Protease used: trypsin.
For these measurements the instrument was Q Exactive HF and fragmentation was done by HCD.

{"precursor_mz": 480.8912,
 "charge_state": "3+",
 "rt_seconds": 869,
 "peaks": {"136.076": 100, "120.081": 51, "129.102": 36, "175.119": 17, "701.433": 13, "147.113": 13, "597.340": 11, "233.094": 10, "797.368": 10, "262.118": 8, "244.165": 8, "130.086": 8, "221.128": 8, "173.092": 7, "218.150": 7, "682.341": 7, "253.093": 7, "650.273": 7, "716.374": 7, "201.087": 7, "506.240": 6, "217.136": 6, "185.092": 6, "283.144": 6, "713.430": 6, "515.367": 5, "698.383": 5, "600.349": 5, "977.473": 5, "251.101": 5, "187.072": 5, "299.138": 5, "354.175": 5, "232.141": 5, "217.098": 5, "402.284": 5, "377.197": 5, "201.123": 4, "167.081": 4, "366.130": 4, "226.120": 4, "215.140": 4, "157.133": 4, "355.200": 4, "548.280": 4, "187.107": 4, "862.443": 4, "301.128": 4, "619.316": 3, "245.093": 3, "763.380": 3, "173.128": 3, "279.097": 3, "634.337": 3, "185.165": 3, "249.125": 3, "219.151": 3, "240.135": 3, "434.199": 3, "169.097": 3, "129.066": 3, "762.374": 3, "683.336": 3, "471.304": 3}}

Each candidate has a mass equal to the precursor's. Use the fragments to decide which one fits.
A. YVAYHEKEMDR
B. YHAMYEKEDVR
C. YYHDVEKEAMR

YYHDVEKEAMR, choice C. Matched b and y ions per candidate: 1 for A, 2 for B and 7 for C.

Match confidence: confident, 99%
Interpreted peaks: immonium Y 136.076; y1 175.119; a2 299.138; y3 377.197; y4 506.240; y5 634.337; y6 763.380; y7 862.443; y8 977.473